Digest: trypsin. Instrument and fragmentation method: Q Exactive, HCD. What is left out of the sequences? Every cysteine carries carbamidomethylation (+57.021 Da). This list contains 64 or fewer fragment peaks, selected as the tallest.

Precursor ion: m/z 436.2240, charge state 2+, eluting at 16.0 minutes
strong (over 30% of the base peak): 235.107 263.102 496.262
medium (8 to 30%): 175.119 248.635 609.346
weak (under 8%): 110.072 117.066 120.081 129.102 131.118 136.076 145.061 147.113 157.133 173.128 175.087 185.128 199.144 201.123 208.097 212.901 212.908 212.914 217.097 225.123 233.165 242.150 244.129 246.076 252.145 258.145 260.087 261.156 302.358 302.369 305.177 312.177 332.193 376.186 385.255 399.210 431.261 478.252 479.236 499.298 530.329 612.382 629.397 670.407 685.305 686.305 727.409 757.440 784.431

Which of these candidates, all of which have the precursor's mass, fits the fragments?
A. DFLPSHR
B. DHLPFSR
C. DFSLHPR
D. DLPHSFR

It is A, DFLPSHR. The counts of b and y ions that match are 9 for A, 1 for B, 4 for C and 1 for D.

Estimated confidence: firm, 99%
Marked peaks: 110.072: immonium H | 120.081: immonium F | 175.119: y1 | 235.107: a2 | 248.635: y4++ | 263.102: b2 | 305.177: y5++ | 312.177: y2 | 376.186: b3 | 399.210: y3 | 478.252: y4-H2O | 479.236: y4-NH3 | 496.262: y4 | 609.346: y5